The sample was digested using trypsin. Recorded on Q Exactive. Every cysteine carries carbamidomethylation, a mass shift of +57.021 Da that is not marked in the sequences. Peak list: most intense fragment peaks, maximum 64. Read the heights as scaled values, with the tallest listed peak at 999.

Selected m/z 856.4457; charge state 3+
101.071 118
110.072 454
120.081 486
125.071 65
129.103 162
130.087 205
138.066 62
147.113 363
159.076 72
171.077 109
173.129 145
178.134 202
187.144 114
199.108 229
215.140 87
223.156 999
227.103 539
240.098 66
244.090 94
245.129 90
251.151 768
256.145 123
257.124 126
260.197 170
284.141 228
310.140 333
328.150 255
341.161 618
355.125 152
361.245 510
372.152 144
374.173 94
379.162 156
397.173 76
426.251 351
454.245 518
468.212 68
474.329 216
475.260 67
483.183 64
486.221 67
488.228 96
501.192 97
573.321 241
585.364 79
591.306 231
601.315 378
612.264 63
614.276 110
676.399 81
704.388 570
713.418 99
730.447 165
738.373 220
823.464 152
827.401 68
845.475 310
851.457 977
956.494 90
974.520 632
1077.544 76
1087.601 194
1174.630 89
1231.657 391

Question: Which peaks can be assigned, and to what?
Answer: 147.11 [y1 +K], 260.20 [y2 +L], 361.25 [y3 +T], 474.33 [y4 +I], 730.45 [y6 +QQ], 845.48 [y7 +D], 974.52 [y8 +E], 1087.60 [y9 +I], 1174.63 [y10 +S], 1231.66 [y11 +G], 251.15 [b2 +HI], 591.31 [b5 +PWG], 704.39 [b6 +I], 851.46 [b7 +F], 1077.54 [b9 +PE], 129.10 [y1-H2O], 130.09 [y1-NH3], 585.36 [y5-NH3], 713.42 [y6-NH3], 223.16 [a2], 823.46 [a7], 159.08 [internal-SA], 187.14 [internal-IT-CO], 199.11 [internal-PE-CO], 215.14 [internal-IT], 227.10 [internal-PE], 245.13 [internal-FP], 256.15 [internal-PW-CO], 257.12 [internal-QQ], 284.14 [internal-PW], 310.14 [internal-PET-H2O], 328.15 [internal-PET], 341.16 [internal-PWG], 372.15 [internal-DQQ], 374.17 [internal-FPE], 454.25 [internal-IPWG], 486.22 [internal-IEDQ], 501.19 [internal-EDQQ], 601.32 [internal-PWGIF], 101.07 [imm(Q)], 110.07 [imm(H)], 120.08 [imm(F)]

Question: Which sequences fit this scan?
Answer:
- HIPWGIFPETSAGSIEDQQITLK - very high, 99%

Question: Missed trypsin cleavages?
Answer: No.

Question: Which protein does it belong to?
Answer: Histidine--tRNA ligase (hisS, A0AAE6M688, Treponema phagedenis), residues 396 to 418.